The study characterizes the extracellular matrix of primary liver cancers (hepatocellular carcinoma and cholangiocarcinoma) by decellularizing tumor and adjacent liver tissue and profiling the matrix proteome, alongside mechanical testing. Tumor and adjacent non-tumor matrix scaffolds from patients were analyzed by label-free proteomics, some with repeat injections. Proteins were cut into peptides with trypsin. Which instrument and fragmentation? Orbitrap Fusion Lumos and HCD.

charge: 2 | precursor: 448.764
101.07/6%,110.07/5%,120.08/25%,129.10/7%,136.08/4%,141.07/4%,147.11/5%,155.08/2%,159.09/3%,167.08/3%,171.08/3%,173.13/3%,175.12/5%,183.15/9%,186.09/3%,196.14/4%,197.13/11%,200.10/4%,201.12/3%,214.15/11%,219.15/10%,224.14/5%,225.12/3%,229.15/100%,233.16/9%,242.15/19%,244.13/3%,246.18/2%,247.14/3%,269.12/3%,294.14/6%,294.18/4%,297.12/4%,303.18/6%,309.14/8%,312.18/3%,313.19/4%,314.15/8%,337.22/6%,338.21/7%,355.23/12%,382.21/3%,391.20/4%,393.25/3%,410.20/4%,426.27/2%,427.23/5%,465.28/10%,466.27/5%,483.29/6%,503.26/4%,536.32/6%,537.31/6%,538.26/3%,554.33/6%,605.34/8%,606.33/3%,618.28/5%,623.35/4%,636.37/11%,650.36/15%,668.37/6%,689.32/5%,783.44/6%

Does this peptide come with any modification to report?
No reportable modification.

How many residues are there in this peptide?
It contains 8 residues.

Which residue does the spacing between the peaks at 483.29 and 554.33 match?
The difference is 71.04, which corresponds to alanine (A), residue mass 71.04.

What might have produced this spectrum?
QLLQANPI
Probability correct: 90%
Other candidates: QIIQANPL [5%]
Leucine and isoleucine cannot be told apart here.

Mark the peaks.
a1 at 101.07; internal AN at 186.09; internal QA at 200.10; a2 at 214.15; b2-H2O at 224.14; b2-NH3 at 225.12; y2 at 229.15; b2 at 242.15; internal LQA at 313.19; internal QAN at 314.15; b3-H2O at 337.22; b3-NH3 at 338.21; b3 at 355.23; internal LLQA at 426.27; internal LQAN at 427.23; b4-H2O at 465.28; b4-NH3 at 466.27; b4 at 483.29; b5-H2O at 536.32; b5-NH3 at 537.31; b5 at 554.33; b6-H2O at 650.36; b6 at 668.37